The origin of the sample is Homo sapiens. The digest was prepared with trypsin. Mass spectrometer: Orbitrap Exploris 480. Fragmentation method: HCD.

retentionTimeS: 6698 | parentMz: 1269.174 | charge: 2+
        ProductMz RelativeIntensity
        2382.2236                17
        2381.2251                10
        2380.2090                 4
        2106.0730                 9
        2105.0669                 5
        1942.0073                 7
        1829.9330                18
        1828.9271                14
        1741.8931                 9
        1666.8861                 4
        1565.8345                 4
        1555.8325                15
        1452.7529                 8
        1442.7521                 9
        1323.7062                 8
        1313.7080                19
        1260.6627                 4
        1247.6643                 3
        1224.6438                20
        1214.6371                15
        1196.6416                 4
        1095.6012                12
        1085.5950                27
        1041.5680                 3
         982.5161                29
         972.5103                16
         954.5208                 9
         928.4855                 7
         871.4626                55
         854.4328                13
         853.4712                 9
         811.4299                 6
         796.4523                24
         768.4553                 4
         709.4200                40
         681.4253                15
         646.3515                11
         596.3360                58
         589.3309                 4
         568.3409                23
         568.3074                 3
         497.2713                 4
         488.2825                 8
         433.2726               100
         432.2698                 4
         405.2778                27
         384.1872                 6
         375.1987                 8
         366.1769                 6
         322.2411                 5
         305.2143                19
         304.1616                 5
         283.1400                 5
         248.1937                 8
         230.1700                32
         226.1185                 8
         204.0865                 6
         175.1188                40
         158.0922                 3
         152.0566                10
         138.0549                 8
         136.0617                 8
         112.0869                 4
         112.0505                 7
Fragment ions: 175.12 = y1 +R, 304.16 = y2 +E, 375.20 = y3 +A, 488.28 = y4 +L, 589.33 = y5 +T, 646.35 = y6 +G, 871.46 = y8 +PQ, 972.51 = y9 +T, 1085.60 = y10 +L, 1214.64 = y11 +E, 1313.71 = y12 +V, 1442.75 = y13 +E, 1555.83 = y14 +L, 1741.89 = y16 +GE, 1828.93 = y17 +S, 1942.01 = y18 +L, 2105.07 = y19 +Y, 433.27 = b1 +[TMTpro]-Q, 596.34 = b2 +Y, 709.42 = b3 +L, 796.45 = b4 +S, 853.47 = b5 +G, 982.52 = b6 +E, 1095.60 = b7 +L, 1224.64 = b8 +E, 1323.71 = b9 +V, 1452.75 = b10 +E, 1565.83 = b11 +L, 1666.89 = b12 +T, 158.09 = y1-NH3, 854.43 = y8-NH3, 405.28 = a1, 568.34 = a2, 681.43 = a3, 768.46 = a4, 954.52 = a6, 1196.64 = a8, 1260.66 = precursor-NH3^2+, 226.12 = PQ internal, 283.14 = PQG internal, 384.19 = TPQG internal, 497.27 = PQGTL internal, 568.31 = PQGTLA internal, 112.09 = imm R-NH3, 305.21 = tag ion, 1829.93 = y17 isotope, 2106.07 = y19 isotope
Sequence: [TMTpro]-QYLSGELEVELTPQGTLAER, 99%
PTMs: a TMTpro tag on the N-terminus; Molecular formula: C105[13C]7H182N26[15N]2O38; Monoisotopic mass: 2536.3345 Da; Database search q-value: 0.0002; Neutral mass: 2536.333 Da; Order not shown by the fragments: P13-Q14